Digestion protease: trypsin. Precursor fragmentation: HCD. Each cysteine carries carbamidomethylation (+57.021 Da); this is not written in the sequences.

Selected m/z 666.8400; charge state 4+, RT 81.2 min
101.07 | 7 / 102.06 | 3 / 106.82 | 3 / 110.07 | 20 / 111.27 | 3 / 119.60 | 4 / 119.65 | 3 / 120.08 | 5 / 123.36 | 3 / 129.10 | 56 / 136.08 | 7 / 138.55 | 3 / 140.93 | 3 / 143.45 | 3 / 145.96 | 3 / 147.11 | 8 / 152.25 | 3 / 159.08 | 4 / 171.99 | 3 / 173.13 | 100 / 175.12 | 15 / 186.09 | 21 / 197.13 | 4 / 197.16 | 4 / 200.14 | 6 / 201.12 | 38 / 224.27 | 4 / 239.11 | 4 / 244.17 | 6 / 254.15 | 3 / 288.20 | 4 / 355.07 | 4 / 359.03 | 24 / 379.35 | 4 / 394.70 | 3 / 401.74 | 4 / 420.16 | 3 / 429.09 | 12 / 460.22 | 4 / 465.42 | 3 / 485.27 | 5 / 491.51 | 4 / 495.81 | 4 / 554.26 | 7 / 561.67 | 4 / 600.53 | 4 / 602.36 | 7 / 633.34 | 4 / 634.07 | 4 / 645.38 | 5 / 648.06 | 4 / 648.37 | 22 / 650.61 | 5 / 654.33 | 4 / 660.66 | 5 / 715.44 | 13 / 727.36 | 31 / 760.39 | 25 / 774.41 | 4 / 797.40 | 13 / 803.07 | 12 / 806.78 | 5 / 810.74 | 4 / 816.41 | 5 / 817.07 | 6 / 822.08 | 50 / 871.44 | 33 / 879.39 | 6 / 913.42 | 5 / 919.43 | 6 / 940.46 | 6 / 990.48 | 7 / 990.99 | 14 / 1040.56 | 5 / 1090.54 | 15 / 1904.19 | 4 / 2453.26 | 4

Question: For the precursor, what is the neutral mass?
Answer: 2663.331 Da, where the mass equals 4 times (m/z − 1.00728).

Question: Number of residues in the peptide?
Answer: 23 residues.

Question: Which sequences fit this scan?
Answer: {"SLGQVSLTHPYSECDFKLKEVAR": "99%"}

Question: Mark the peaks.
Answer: {"101.07": "imm(Q)", "102.06": "imm(E)", "110.07": "imm(H)", "120.08": "imm(F)", "136.08": "imm(Y)", "173.13": "a2", "175.12": "y1", "186.09": "int. GQ", "201.12": "b2", "239.11": "int. TH", "485.27": "b5", "495.81": "y8++", "602.36": "y5", "633.34": "y10++", "660.66": "y16+++", "715.44": "y6", "727.36": "y18+++", "760.39": "y19+++", "803.07": "y20+++", "822.08": "y21+++", "871.44": "y14++", "990.48": "y16++", "990.99": "y16++ iso1", "1090.54": "y18++"}

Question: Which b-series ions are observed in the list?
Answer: b2 and b5.